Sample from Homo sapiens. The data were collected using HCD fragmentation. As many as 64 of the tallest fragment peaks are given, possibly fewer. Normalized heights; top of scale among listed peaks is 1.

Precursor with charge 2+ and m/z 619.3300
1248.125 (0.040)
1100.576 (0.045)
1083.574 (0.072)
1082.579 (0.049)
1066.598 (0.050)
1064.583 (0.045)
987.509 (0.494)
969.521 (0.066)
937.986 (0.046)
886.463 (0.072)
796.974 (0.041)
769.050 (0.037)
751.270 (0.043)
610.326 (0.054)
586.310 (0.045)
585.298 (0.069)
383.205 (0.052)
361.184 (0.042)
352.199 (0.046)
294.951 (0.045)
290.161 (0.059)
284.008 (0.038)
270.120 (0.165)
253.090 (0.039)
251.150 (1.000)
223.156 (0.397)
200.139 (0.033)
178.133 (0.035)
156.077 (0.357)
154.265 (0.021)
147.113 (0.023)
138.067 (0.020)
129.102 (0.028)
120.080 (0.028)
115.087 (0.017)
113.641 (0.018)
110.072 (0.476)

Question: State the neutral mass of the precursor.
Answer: 1236.645 Da, the result of (m/z minus 1.00728) times 2.

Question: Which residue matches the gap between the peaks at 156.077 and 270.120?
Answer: The difference is 114.043, which corresponds to asparagine (N), residue mass 114.043.

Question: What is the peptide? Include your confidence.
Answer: HLTTSITTLNH (confidence 0.99)

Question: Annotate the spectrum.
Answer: {"y1+ +H": 156.077, "y2+ +N": 270.120, "y3+ +L": 383.205, "y5+ +TT": 585.298, "y8+ +TSI": 886.463, "y9+ +T": 987.509, "b2+ +HL": 251.150, "b3+ +T": 352.199, "b10+": 1082.579, "y1-H2O+": 138.067, "y2-NH3+": 253.090, "y10-NH3+": 1083.574, "b10-H2O+": 1064.583, "a2+": 223.156, "prec-H2O++": 610.326, "Imm-H": 110.072}

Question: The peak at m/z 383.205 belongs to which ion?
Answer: The ion y3+ accounts for m/z 383.205: the last 3 residues (LNH), charge 1+.

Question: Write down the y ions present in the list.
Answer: y1, y2, y3, y5, y8 and y9.